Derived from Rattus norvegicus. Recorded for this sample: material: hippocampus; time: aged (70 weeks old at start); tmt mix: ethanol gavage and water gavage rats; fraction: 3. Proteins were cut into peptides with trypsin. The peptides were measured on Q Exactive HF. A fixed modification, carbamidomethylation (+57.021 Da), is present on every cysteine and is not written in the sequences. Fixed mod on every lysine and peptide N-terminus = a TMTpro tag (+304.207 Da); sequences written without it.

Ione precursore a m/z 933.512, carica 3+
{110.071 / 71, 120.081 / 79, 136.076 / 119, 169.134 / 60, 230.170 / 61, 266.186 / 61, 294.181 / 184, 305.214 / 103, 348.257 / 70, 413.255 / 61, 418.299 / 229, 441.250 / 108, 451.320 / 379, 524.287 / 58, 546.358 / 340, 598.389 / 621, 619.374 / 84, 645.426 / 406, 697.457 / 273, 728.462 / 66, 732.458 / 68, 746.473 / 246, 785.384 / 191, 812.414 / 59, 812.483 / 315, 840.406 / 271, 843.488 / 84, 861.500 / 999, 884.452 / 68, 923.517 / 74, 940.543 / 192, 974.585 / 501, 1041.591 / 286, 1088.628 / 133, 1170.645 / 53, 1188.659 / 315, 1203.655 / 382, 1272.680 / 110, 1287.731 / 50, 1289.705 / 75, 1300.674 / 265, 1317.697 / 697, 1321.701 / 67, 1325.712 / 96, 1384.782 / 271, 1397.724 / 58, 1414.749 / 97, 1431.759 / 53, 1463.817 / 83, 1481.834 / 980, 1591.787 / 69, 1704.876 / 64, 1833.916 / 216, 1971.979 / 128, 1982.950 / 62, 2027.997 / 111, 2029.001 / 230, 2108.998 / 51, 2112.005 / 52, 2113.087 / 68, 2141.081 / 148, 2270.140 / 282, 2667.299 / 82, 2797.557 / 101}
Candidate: IQVTDINDNPPVFTQDVFK
Assignment confidence: confident, 99%
PTMs: only the fixed ones
Formula: C115[13C]14H202N26[15N]4O38
Matched intensity: 73%
Protein's organism: Rattus norvegicus
Observed mass: 2797.514 Da
Order not fixed by the main ion series: none
Fragment annotation: 861.500 is b5 | 1481.834 is y10 | 1317.697 is b9 | 598.389 is y2 | 974.585 is b6 | 645.426 is b3 | 1203.655 is b8 | 451.320 is y1 | 546.358 is b2 | 1188.659 is y7 | 812.483 is y4 | 1041.591 is y6 | 697.457 is y3 | 1384.782 is y9 | 1300.674 is b9-NH3 | 746.473 is b4 | 418.299 is b1 | 940.543 is y5 | 294.181 is int. PPV | 1088.628 is b7 | 441.250 is int. PPVF | 305.214 is whole tag | 1414.749 is b10 | 843.488 is b5-H2O | 1463.817 is y10-H2O | 120.081 is immonium F | 1289.705 is a9 | 923.517 is y5-NH3 | 728.462 is b4-H2O | 1397.724 is b10-NH3 | 1170.645 is y7-H2O | 1287.731 is y8